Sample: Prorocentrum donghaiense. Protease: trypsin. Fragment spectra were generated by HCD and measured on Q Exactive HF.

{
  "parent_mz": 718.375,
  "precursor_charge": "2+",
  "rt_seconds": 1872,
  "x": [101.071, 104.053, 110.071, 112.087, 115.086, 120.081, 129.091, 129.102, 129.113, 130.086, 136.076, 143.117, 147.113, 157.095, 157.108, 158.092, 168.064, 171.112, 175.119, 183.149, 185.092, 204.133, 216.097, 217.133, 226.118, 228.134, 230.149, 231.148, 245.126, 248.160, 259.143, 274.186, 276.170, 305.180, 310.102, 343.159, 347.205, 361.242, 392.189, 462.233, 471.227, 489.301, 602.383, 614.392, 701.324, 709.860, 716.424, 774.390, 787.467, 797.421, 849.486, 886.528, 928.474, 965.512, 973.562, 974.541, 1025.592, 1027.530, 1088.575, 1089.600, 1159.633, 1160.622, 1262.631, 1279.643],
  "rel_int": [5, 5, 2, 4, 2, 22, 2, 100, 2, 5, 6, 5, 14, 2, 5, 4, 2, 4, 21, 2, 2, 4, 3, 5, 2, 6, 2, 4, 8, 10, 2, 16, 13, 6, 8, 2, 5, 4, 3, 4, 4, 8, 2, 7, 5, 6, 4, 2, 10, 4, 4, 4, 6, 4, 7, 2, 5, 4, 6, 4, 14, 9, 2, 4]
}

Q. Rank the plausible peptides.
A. {"RGQEQVVMVFSR": "secure, 99%"}

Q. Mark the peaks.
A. immonium Q = 101.071 | immonium M = 104.053 | immonium R-NH3 = 112.087 | immonium F = 120.081 | a1 = 129.113 | y1-H2O = 157.108 | y1-NH3 = 158.092 | y1 = 175.119 | y2-NH3 = 245.126 | y3-NH3 = 392.189 | b4 = 471.227 | parent-NH3^2 = 709.860 | b7 = 797.421 | b8 = 928.474 | y8 = 965.512 | b9 = 1027.530 | y11-NH3 = 1262.631 | y11 = 1279.643